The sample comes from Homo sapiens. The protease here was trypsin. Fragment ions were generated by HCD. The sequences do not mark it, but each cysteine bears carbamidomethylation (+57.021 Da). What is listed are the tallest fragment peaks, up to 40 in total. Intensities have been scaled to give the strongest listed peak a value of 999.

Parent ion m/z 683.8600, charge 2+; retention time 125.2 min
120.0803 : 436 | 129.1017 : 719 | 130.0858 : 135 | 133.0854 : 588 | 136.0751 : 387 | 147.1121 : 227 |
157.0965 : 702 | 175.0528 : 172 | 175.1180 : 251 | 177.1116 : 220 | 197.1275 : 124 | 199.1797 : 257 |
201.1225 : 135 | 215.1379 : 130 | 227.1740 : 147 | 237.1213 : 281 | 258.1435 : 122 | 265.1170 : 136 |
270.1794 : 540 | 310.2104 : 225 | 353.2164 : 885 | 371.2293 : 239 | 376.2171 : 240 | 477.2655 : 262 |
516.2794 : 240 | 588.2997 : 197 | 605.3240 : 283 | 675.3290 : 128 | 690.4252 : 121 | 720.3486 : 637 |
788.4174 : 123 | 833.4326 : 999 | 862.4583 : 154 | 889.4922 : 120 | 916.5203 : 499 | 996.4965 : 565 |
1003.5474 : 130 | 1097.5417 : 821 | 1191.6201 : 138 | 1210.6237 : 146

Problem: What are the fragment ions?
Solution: y1 +K 147.11, y3 +TQ 376.22, y4 +T 477.27, y5 +Q 605.32, y6 +D 720.35, y7 +L 833.43, y8 +Y 996.50, y9 +T 1097.54, y10 +I 1210.62, b1 +(carb)-L 157.10, b2 +I 270.18, b3 +T 371.23, y1-NH3 130.09, y2-NH3 258.14, y5-NH3 588.30, b3-H2O 353.22, b4-H2O 516.28, a1 129.10, internal IT-H2O 197.13, internal IT 215.14, internal TY-CO 237.12, internal TY 265.12, imm Y 136.08

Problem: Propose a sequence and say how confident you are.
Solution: (carb)-LITYLDQTTQK (prob. 99%)

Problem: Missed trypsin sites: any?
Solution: No, none.